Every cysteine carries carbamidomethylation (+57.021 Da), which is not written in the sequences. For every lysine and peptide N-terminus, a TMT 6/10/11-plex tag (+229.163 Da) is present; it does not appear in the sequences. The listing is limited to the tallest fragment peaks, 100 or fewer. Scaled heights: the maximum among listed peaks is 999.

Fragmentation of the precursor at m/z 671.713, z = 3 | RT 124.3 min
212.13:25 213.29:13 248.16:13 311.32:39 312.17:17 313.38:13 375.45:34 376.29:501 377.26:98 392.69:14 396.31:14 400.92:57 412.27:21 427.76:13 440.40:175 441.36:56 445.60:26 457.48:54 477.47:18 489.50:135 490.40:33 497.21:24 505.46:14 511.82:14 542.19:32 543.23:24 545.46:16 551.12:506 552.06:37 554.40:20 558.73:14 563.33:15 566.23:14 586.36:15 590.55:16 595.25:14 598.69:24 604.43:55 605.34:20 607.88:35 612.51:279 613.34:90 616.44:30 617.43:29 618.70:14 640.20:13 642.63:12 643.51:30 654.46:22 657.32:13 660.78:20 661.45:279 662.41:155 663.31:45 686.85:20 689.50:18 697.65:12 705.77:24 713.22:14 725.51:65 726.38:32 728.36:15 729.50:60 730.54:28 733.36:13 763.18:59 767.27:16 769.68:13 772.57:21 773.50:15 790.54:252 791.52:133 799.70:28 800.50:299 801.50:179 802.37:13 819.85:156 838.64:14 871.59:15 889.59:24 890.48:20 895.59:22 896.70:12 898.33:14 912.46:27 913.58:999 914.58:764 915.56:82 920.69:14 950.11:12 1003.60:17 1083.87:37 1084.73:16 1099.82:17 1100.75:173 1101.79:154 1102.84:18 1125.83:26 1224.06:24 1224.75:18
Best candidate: GDVDLALPNVEGDLK
ID confidence: near certain
Could also be: none close
Monoisotopic mass: 2012.1196 Da
Matched intensity: 62%
Species: Mus musculus
Order taken from the database: G1-D4, P8-N9
Interpreted peaks:
m/z 376.29: y1
m/z 489.50: y2
m/z 604.43: y3
m/z 661.45: y4
m/z 790.54: y5
m/z 889.59: y6
m/z 1100.75: y8
m/z 551.12: y8++
m/z 616.44: b4
m/z 729.50: b5
m/z 800.50: b6
m/z 913.58: b7
m/z 457.48: b7++
m/z 612.51: b10++
m/z 763.18: b13++
m/z 819.85: b14++
m/z 895.59: b7-H2O
m/z 377.26: y1 M+1
m/z 490.40: y2 M+1
m/z 605.34: y3 M+1
m/z 662.41: y4 M+1
m/z 730.54: b5 M+1
m/z 791.52: y5 M+1
m/z 801.50: b6 M+1
m/z 896.70: b7-H2O M+1

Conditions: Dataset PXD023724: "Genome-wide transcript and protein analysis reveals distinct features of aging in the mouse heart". The sample was prepared from Mus musculus. Conditions of this sample: strain: Diversity Outbred; material: heart; mixed in run: 10 mice of ages 6, 12 and 18 months, both sexes. Proteolysis was carried out with trypsin. Spectra were recorded on Orbitrap Fusion using CID fragmentation. Fragment tolerance: 0.5 m/z.